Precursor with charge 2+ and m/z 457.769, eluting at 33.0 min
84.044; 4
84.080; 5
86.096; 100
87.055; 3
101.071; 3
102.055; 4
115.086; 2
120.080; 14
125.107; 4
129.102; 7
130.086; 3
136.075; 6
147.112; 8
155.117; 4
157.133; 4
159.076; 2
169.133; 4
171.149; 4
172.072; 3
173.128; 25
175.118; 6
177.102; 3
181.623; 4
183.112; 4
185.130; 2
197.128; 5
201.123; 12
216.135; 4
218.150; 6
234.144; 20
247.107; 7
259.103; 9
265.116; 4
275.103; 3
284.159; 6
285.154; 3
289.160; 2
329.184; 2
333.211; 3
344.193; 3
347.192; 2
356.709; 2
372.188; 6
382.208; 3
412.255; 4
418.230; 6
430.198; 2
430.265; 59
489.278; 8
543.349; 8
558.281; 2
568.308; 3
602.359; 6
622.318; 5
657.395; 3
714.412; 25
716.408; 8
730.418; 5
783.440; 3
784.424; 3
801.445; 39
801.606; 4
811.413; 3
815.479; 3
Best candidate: LSGNLPVSK - confident
PTMs: none | Explained intensity: 72% | Bond coverage: 8 of 8 | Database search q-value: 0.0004 | Precursor neutral mass: 913.523 Da
Fragment matches: [(84.080, "imm(K-NH3)"), (86.096, "imm(L/I)"), (87.055, "imm(N)"), (129.102, "y1-H2O+"), (130.086, "y1-NH3+"), (147.112, "y1+"), (169.133, "internal-PV-CO"), (172.072, "internal-GN"), (173.128, "a2+"), (183.112, "b2-H2O+"), (197.128, "internal-PV"), (201.123, "b2+"), (216.135, "y2-H2O+"), (234.144, "y2+"), (259.103, "internal-SGN"), (284.159, "internal-PVS"), (285.154, "internal-GNL"), (333.211, "y3+"), (344.193, "a4+"), (372.188, "b4+"), (382.208, "internal-GNLP"), (412.255, "y4-H2O+"), (430.265, "y4+"), (543.349, "y5+"), (657.395, "y6+"), (714.412, "y7+"), (783.440, "y8-H2O+"), (784.424, "y8-NH3+"), (801.445, "y8+")]

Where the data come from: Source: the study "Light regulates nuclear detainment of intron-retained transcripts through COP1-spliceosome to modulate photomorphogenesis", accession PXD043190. The biological material was derived from Arabidopsis thaliana. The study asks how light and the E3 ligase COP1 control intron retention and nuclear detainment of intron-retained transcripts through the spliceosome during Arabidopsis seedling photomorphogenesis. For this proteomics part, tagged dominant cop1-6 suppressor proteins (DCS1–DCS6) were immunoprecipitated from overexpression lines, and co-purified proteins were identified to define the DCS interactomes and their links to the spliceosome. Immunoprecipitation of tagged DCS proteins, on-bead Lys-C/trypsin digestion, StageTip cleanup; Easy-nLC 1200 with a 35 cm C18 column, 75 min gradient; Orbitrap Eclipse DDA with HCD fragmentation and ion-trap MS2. Sample details: genotype: DCS3 overexpression (HA tag); treatment: immunoprecipitation bait DCS3 (HA tag). The proteins were cleaved with trypsin. Fragment ions were generated by HCD.